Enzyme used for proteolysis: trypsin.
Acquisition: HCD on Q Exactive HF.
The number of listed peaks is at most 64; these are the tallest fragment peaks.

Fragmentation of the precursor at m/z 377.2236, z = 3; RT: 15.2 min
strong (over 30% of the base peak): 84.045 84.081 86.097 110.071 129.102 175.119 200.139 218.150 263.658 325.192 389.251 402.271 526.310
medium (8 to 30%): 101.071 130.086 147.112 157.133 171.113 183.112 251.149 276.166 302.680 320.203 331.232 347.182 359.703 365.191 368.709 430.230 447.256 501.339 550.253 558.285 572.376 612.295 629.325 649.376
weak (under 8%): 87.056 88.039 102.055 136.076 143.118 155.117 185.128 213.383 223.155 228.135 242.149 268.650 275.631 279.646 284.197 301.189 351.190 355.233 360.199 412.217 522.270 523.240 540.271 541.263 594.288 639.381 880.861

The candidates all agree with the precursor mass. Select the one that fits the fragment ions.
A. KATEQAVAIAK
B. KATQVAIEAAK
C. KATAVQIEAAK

Answer: A (KATEQAVAIAK). Tally of matched b and y ions: 12 for A, 4 for B and 4 for C.

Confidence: 99%
Ions assigned:
147.11  y1
218.15  y2
331.23  y3
402.27  y4
501.34  y5
572.38  y6
200.14  b2
301.19  b3
430.23  b4
558.29  b5
279.65  b5²⁺
629.33  b6
129.10  y1-H2O
130.09  y1-NH3
183.11  b2-NH3
412.22  b4-H2O
540.27  b5-H2O
541.26  b5-NH3
612.30  b6-NH3
242.15  internal AVA
284.20  internal VAI
355.23  internal AVAI
84.05  immonium E-H2O
84.08  immonium K-NH3
86.10  immonium L/I
101.07  immonium Q
102.06  immonium E